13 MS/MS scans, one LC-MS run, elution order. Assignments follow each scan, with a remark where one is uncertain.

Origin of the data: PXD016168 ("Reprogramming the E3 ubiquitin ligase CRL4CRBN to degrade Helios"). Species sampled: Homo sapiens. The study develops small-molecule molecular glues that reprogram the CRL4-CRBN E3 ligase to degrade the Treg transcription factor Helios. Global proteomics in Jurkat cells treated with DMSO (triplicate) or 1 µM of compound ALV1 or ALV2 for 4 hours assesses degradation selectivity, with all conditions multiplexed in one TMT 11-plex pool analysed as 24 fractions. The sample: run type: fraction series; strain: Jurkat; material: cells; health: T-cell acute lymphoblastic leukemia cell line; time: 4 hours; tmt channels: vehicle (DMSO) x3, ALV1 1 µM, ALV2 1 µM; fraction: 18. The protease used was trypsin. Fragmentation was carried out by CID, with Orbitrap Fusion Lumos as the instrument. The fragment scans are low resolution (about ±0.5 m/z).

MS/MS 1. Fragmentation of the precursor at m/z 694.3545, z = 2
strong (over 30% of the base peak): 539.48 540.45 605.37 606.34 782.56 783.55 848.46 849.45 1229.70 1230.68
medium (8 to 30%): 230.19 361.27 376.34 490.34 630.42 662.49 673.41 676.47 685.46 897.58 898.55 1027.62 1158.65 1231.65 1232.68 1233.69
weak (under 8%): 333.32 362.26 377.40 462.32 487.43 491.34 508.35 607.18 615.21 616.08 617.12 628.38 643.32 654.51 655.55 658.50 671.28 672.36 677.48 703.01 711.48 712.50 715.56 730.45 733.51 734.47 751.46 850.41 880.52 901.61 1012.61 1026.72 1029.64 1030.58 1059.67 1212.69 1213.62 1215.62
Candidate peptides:
1. [+229.1629]-MEDAGDYK[+229.1629] as its M+1 isotope 99%
Matched intensity: 37%; Protein match: SLAM family member 5 (CD84, Q9UIB8)
Labelled peaks: 333.32 a1, 361.27 b1, 376.34 y1, 377.40 y1 M+1, 462.32 a2, 490.34 b2, 539.48 y2, 605.37 b3, 654.51 y3, 658.50 b4-18, 676.47 b4, 711.48 y4, 715.56 b5-18, 733.51 b5, 782.56 y5, 848.46 b6, 880.52 y6-17, 897.58 y6, 1026.72 y7

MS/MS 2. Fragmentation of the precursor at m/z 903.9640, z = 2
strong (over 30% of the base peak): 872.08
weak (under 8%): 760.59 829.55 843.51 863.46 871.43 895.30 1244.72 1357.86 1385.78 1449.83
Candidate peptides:
1. [+229.1629]-QC[+57.0215]LENQQLIM[+15.9949]QR as its M+1 isotope 45%
2. [+229.1629]-QC[+57.0215]LEN[+0.9840]QQLIM[+15.9949]QR 5%
3. other 50%
Labelled peaks for the leading candidate: 895.30 precursor-17^2

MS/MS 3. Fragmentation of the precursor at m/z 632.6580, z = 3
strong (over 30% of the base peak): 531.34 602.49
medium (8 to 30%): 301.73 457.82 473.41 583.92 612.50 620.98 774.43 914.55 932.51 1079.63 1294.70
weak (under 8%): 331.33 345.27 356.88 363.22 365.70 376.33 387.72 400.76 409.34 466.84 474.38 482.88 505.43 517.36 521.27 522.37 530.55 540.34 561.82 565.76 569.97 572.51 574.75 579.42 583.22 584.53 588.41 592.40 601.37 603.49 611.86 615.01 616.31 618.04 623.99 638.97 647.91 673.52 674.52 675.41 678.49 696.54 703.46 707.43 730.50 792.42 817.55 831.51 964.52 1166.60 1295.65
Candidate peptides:
1. [+229.1629]-TPC[+57.0215]N[+0.9840]AGTFSQPEK[+229.1629] 98%
Matched intensity: 71%; Protein match: Mitotic checkpoint protein BUB3 (BUB3, O43684)
Labelled peaks: 301.73 y3^2, 331.33 b1, 376.33 y1, 409.34 y5^2, 457.82 b7-18^2, 466.84 b7^2, 482.88 y6^2, 505.43 y2, 531.34 b8-18^2, 540.34 b8^2, 583.92 b9^2, 588.41 b3, 602.49 y3, 603.49 y3 M+1, 638.97 b10-18^2, 647.91 b10^2, 703.46 b4, 730.50 y4, 774.43 b5, 817.55 y5, 831.51 b6, 914.55 b7-18, 932.51 b7, 964.52 y6, 1079.63 b8, 1166.60 b9, 1294.70 b10, 1295.65 b10 M+1

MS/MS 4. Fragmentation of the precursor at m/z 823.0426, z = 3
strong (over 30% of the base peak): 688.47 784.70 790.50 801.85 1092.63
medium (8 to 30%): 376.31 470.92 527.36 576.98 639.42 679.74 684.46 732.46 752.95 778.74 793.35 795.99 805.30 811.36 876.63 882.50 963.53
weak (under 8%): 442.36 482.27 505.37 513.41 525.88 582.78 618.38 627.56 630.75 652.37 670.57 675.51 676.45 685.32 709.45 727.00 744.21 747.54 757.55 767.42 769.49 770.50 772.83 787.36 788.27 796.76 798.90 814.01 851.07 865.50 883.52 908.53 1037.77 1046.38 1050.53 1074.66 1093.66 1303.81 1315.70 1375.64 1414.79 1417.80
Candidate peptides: no reliable match

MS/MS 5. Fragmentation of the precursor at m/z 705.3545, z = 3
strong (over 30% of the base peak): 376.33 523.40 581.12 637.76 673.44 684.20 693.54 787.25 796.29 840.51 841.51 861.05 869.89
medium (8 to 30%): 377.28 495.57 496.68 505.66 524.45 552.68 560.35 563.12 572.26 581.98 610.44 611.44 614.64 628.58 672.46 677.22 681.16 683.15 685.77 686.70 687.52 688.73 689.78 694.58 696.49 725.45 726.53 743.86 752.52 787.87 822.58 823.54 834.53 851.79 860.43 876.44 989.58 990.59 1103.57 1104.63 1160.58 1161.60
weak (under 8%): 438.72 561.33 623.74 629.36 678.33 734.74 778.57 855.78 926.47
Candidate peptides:
1. [+229.1629]-NSESNDLNGLDDSFK[+229.1629] as its M+1 isotope 80%
2. [+229.1629]-NSESNDLN[+0.9840]GLDDSFK[+229.1629] 20%
Protein match: Rotatin (RTTN, Q86VV8)
Labelled peaks for the leading candidate: 376.33 y1, 377.28 y1 M+1, 438.72 b6^2, 495.57 b7^2, 523.40 y2, 524.45 y2 M+1, 560.35 b3, 563.12 y8^2, 581.12 b9^2, 610.44 y3, 611.44 y3 M+1, 628.58 b10-18^2, 637.76 b10^2, 677.22 y10^2, 725.45 y4, 752.52 b12^2, 796.29 b13^2, 840.51 y5, 860.43 b14-18^2, 869.89 b14^2, 876.44 b6, 989.58 b7, 990.59 b7 M+1, 1103.57 b8, 1160.58 b9

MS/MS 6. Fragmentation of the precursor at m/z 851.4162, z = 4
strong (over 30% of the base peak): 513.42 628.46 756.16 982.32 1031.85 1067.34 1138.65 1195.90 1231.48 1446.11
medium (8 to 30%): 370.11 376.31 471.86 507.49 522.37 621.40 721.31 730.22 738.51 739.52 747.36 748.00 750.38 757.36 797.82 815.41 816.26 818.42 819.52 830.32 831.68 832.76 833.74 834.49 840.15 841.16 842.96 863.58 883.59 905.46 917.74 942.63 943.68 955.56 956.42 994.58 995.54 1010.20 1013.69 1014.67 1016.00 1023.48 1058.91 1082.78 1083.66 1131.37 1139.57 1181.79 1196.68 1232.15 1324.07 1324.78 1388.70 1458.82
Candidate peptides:
1. [+229.1629]-EYVELC[+57.0215]DAAGRPDQEVAQEAWQN[+0.9840]HK[+229.1629] 90%
2. [+229.1629]-EYVELC[+57.0215]DAAGRPDQEVAQEAWQ[+0.9840]NHK[+229.1629] 5%
Matched intensity: 67%; Protein match: Ubiquitin carboxyl-terminal hydrolase 11 (USP11, P51784)
Labelled peaks for the leading candidate: 376.31 y1, 471.86 y5^2, 507.49 y6^2, 513.42 y2, 522.37 b2, 621.40 b3, 628.46 y3, 738.51 y4-18, 739.52 y4-17, 747.36 b11^2, 750.38 b4, 756.16 y18^3, 863.58 b5, 917.74 b14^2, 942.63 y5, 955.56 y14^2, 982.32 b15^2, 995.54 a6 or y6-18, 1013.69 y6, 1014.67 y6 M+1, 1031.85 b16^2, 1067.34 b17^2, 1131.37 b18^2, 1138.65 b7, 1139.57 b7 M+1, 1195.90 b19^2, 1231.48 b20^2, 1324.07 b21^2, 1446.11 b23^2

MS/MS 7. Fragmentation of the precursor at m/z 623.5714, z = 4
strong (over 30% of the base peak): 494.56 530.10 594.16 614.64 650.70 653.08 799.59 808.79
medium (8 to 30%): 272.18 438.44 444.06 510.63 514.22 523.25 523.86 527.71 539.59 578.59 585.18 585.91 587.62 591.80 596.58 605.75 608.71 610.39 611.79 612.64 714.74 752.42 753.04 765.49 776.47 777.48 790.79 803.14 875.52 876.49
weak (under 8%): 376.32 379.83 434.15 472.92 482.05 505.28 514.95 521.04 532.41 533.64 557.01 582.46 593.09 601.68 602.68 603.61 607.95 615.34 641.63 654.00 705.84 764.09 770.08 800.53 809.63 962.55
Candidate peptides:
1. [+229.1629]-NMDWVSTQLQATC[+57.0215]N[+0.9840]VHK[+229.1629] 55%
2. [+229.1629]-NMDWVSTQLQATC[+57.0215]NVHK[+229.1629] as its M+1 isotope 30%
3. other 15%
Protein match: Acyl-CoA (8-3)-desaturase (FADS1, O60427)
Labelled peaks for the leading candidate: 376.32 y1, 587.62 b8-18^2, 594.16 y8^2, 596.58 b8^2, 612.64 y3, 650.70 y9^2, 653.08 b9^2, 752.42 b11^2, 765.49 y11^2, 776.47 b4, 777.48 b4 M+1, 803.14 b12^2, 808.79 y12^2, 875.52 b5, 876.49 b5 M+1, 962.55 b6

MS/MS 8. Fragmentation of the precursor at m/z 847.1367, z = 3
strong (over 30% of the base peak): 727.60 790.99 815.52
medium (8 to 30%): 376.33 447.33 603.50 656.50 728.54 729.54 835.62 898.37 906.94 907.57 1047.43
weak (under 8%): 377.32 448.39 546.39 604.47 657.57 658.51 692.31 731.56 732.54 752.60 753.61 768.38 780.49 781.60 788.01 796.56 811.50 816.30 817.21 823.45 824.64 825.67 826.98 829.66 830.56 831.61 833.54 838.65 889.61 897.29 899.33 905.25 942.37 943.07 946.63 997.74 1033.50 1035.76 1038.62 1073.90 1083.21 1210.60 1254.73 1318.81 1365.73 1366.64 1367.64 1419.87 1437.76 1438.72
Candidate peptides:
1. [+229.1629]-LTLVAPPGGPN[+0.9840]GDSSGGTQGVAK[+229.1629] 60%
2. [+229.1629]-LTLVAPPGGPNGDSSGGTQGVAK[+229.1629] as its M+1 isotope 30%
Protein match: Ubinuclein-1 (UBN1, Q9NPG3)
Labelled peaks for the leading candidate: 376.33 y1, 377.32 y1 M+1, 447.33 y2, 448.39 y2 M+1, 546.39 y3, 603.50 y4, 656.50 b4, 727.60 b5, 731.56 y5, 781.60 y15^2, 796.56 a6, 815.52 y6-17, 889.61 y7, 898.37 y18-18^2 or y18-17^2, 906.94 y18^2, 946.63 y8, 997.74 b20^2, 1033.50 y9, 1035.76 b9, 1047.43 b21^2, 1419.87 b13

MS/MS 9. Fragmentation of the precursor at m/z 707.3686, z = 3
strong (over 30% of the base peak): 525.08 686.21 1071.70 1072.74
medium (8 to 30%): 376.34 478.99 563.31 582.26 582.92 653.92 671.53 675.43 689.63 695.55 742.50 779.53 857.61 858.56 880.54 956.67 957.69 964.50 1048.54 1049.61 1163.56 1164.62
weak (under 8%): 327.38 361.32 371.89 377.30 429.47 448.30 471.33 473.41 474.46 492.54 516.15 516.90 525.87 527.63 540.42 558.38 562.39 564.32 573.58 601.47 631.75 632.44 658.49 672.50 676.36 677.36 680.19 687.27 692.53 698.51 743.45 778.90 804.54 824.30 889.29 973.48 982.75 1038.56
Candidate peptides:
1. [+229.1629]-IGASLADVDPM[+15.9949]QLDSSVR as its M+1 isotope 99%
Matched intensity: 44%; Protein match: ATPase family AAA domain-containing protein 2 (ATAD2, Q6PL18)
Labelled peaks: 361.32 y3, 448.30 y4, 471.33 b3, 478.99 b8^2, 525.08 y9^2, 540.42 b4-18, 558.38 b4, 563.31 y5, 564.32 y5 M+1, 582.26 y10^2, 671.53 b5, 672.50 b5 M+1, 689.63 y12^2, 742.50 b6, 743.45 b6 M+1, 804.54 y7, 857.61 b7, 858.56 b7 M+1, 956.67 b8, 1048.54 y9, 1071.70 b9, 1163.56 y10

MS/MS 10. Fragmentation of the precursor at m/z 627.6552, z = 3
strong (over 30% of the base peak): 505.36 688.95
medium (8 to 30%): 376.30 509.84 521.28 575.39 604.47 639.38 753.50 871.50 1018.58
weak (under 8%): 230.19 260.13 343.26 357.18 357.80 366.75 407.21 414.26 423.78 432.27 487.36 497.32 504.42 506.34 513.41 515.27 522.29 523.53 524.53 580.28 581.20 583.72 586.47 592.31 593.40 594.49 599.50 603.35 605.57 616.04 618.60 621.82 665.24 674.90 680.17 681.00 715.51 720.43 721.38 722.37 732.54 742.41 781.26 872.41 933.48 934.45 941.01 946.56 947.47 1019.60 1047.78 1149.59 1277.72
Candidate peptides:
1. [+229.1629]-SYDFEFMQVEK[+229.1629] 99%
Matched intensity: 77%; Protein match: Vacuolar protein sorting-associated protein 26A (VPS26A, O75436)
Labelled peaks: 366.75 y4^2, 376.30 y1, 432.27 y5^2, 487.36 y2-18, 505.36 y2, 506.34 y2 M+1, 509.84 b6^2, 575.39 b7^2, 604.47 y3, 605.57 y3 M+1, 639.38 b8^2, 688.95 b9^2, 732.54 y4, 753.50 b10^2, 871.50 b5, 872.41 b5 M+1, 1018.58 b6, 1019.60 b6 M+1, 1149.59 b7, 1277.72 b8

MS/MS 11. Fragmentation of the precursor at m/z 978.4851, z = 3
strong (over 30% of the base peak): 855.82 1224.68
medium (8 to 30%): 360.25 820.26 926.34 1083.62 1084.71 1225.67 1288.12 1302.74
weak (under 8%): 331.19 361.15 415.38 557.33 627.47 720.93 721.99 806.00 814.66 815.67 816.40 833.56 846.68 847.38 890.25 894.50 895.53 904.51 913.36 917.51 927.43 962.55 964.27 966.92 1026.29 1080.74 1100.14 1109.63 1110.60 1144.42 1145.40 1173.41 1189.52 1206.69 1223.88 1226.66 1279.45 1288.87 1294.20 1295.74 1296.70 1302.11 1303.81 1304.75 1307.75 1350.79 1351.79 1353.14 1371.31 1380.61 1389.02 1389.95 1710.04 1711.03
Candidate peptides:
1. [+229.1629]-TPEFEEFN[+0.9840]GK[+229.1629]PDSLFFNDGQR 95%
Matched intensity: 71%; Protein match: Anoctamin-6 (ANO6, Q4KMQ2)
Labelled peaks: 331.19 b1, 360.25 y3, 361.15 y3 M+1, 557.33 b3, 820.26 b10^2, 833.56 b5, 846.68 y13-18^2, 855.82 y13^2, 913.36 y14^2, 926.34 b12^2, 962.55 b6, 1083.62 y9, 1084.71 y9 M+1, 1109.63 b7, 1110.60 b7 M+1, 1173.41 b16^2, 1224.68 b8, 1225.67 b8 M+1, 1288.12 b18^2, 1295.74 y11, 1296.70 y11 M+1, 1302.11 y20^2, 1710.04 y13, 1711.03 y13 M+1

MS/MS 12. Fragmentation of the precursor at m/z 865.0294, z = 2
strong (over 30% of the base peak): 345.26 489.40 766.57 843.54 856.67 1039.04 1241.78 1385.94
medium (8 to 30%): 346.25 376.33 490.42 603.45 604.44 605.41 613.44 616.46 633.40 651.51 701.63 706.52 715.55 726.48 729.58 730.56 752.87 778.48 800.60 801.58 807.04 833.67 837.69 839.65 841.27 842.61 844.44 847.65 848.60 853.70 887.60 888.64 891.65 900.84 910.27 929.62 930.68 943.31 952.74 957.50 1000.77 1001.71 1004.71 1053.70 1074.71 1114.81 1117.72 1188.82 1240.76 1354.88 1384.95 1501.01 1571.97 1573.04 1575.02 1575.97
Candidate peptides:
1. [+229.1629]-N[+0.9840]GTLILSPVDIK[+229.1629] 98%
Matched intensity: 26%; Protein match: 40S small subunit processome assembly factor 1 (FSAF1, Q8NDD1)
Labelled peaks: 345.26 b1, 376.33 y1, 489.40 y2, 604.44 y3, 616.46 b4, 729.58 b5, 730.56 b5 M+1, 800.60 y5, 842.61 b6, 887.60 y6, 929.62 b7, 1000.77 y7, 1240.76 b10, 1384.95 y11

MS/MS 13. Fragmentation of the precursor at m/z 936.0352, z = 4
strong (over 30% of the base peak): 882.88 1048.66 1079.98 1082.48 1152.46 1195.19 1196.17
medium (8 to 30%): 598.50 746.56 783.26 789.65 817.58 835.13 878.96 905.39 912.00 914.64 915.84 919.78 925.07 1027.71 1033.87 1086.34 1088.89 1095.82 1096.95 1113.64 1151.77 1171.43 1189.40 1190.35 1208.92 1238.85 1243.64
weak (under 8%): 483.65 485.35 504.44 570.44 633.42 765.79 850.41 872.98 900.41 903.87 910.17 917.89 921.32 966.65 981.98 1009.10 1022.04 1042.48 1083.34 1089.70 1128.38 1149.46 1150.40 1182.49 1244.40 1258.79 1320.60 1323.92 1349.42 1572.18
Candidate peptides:
1. [+229.1629]-GPTLPTGLELVNRPPSSTELGRPNPLALEAGK[+229.1629] as its M+1 isotope 98%
Matched intensity: 50%; Protein match: Histone-lysine N-methyltransferase 2D (KMT2D, O14686)
Labelled peaks: 485.35 b3, 504.44 y3, 570.44 a4, 598.50 b4, 633.42 y4, 746.56 y5, 783.26 y13^2, 789.65 b13^2, 817.58 y6, 835.13 b22^3, 882.88 y23^3, 905.39 b24^3, 921.32 b16-18^2, 966.65 b8, 1027.71 y8, 1033.87 y18^2, 1048.66 y28^3, 1079.98 b29^3 or b19-18^2, 1082.48 y19^2, 1086.34 y29^3, 1088.89 b19^2, 1095.82 b9, 1096.95 b9 M+1, 1152.46 y31^3, 1238.85 y10, 1572.18 y28^2